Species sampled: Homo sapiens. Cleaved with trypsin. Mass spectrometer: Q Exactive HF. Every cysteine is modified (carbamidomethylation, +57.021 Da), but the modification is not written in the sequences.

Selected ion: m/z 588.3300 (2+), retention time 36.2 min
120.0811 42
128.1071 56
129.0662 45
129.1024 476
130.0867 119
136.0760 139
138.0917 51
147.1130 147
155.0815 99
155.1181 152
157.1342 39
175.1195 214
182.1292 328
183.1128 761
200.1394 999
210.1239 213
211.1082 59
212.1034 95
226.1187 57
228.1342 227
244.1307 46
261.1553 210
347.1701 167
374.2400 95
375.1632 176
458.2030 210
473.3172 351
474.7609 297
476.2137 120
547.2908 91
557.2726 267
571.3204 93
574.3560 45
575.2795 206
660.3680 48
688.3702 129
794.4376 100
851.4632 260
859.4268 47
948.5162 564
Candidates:
  QVPGGYTVINK (highly likely)
Theoretical neutral mass: 1174.6346 Da; Backbone bonds with an ion: 7 of 10; Source protein: Homogentisate 1,2-dioxygenase (HGD, Q93099); Organism: Homo sapiens; Neutral mass: 1174.645 Da
Ions assigned: 129.1024 (y1-18); 130.0867 (y1-17); 136.0760 (immonium Y); 147.1130 (y1); 155.0815 (internal PG); 200.1394 (a2); 210.1239 (b2-18); 211.1082 (b2-17); 212.1034 (internal PGG); 228.1342 (b2); 244.1307 (y2-17); 261.1553 (y2); 374.2400 (y3); 375.1632 (internal PGGY); 474.7609 (y9^2); 476.2137 (internal PGGYT); 574.3560 (y5); 575.2795 (internal PGGYTV); 794.4376 (y7); 851.4632 (y8); 948.5162 (y9)